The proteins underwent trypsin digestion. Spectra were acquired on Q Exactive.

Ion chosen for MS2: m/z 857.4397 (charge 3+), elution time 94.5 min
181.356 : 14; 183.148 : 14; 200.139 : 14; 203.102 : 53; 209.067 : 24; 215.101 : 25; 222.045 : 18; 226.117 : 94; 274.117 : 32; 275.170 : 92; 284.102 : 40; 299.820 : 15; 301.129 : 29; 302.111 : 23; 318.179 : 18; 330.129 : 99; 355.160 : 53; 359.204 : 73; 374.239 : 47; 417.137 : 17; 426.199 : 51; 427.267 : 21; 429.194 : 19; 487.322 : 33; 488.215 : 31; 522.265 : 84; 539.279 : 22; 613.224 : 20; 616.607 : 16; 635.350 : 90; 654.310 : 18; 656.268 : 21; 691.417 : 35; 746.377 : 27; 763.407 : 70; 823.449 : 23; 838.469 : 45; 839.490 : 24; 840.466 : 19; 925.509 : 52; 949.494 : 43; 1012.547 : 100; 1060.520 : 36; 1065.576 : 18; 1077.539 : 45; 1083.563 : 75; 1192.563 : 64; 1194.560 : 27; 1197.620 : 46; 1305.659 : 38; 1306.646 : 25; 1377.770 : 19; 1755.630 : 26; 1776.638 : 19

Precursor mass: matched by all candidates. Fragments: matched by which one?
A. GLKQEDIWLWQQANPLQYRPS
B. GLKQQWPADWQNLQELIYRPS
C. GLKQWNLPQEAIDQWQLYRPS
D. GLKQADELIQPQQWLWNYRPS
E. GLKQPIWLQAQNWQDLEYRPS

Which one? C, GLKQWNLPQEAIDQWQLYRPS.

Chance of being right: 0.99
Ion assignments: y5 (635.350) | y4 (522.265) | y3 (359.204) | y6 (763.407) | y9 (1192.563) | y2 (203.102) | int PQE (355.160) | int PQEA (426.199) | y8 (1077.539) | y7 (949.494) | y10 (1305.659) | y8-NH3 (1060.520) | y6-NH3 (746.377) | b7-NH3 (823.449) | y8²⁺ (539.279) | b4 (427.267) | int EAID (429.194) | b7 (840.466) | y5²⁺ (318.179) | b9 (1065.576) | int PQEAID (654.310)